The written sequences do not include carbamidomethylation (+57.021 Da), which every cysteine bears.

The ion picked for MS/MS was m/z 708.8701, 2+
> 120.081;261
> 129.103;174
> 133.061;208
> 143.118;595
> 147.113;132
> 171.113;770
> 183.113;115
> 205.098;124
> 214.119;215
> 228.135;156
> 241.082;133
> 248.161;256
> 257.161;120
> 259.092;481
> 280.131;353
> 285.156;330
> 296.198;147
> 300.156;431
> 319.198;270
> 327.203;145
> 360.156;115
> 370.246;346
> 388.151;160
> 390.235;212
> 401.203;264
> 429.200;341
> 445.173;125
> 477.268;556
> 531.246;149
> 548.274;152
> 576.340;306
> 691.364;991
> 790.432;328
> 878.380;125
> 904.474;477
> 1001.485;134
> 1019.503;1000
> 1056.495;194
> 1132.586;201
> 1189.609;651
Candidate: AGVGLDNVDVSAATK (99%)
Modifications: none; Mass error: +0.0 ppm; Intensity explained: 68%; Bond coverage: 12 of 14; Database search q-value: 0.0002; Source protein: D-3-phosphoglycerate dehydrogenase (serA1, A0ABY3YXS1); Residues: 73-87; Protein's organism: Streptomyces rimosus; Residues the ladder does not order: A1-V3
Fragment matches:
mz,ion
1019.503,y10
691.364,y7
171.113,int GL
1189.609,y12
143.118,int GL-CO
477.268,y5
904.474,y9
285.156,b4
790.432,y8
576.340,y6
319.198,y3
401.203,int VDVS
248.161,y2
214.119,int NV
390.235,y4
1132.586,y11
129.103,y1-H2O
228.135,b3
327.203,int GVGL
1001.485,y10-H2O
147.113,y1
257.161,a4

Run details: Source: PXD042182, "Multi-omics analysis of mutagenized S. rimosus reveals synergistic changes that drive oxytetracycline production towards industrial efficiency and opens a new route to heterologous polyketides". Sample origin: Streptomyces rimosus subsp. rimosus. Recorded for this sample: material: cells. Digestion enzyme: trypsin. Source instrument: Q Exactive HF. Charge deconvolution was applied to those fragments whose charge was readable.